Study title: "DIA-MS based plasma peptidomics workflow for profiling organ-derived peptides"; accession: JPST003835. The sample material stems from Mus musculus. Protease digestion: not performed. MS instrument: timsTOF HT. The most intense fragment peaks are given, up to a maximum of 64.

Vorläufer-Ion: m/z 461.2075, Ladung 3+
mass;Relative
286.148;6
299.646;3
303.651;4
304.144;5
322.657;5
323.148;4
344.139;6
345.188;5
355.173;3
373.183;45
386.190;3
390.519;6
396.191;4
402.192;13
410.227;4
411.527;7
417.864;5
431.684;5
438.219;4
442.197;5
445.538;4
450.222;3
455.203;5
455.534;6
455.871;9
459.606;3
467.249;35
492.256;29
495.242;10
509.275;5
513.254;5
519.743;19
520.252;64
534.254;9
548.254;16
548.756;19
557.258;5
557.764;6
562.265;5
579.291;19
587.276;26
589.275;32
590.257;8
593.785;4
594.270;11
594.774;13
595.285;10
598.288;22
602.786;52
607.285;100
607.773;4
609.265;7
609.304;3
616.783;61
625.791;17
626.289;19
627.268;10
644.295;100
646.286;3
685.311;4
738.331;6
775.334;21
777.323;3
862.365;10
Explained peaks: 344.139: y3 +GHM; 587.276: y5 +SR; 644.295: y6 +G; 775.334: y7 +M; 862.365: y8 +S; 431.684: y8++; 286.148: b2 +RE; 373.183: b3 +S; 520.252: b4 +F; 607.285: b5 +S; 304.144: b5++; 738.331: b6 +M; 519.743: b9++ +GSR; 548.254: b10++ +G; 616.783: b11++ +H; 626.289: y6-H2O; 627.268: y6-NH3; 355.173: b3-H2O; 589.275: b5-H2O; 590.257: b5-NH3; 607.773: b11-H2O++; 345.188: a3; 492.256: a4; 579.291: a5; 455.203: parent-H2O+++; 455.534: parent-NH3+++; 438.219: internal SRGH; 455.871: parent-NH3+++ iso1; 548.756: b10++ iso1
Assignment: RESFSMGSRGHM
Conf.: 0.99
Precursor error: -1.5 ppm
Protein: Seminal vesicle secretory protein 4 (Svs4, P18419)
Protein positions: 36-47
Taxon: Mus musculus
Observed mass: 1380.601 Da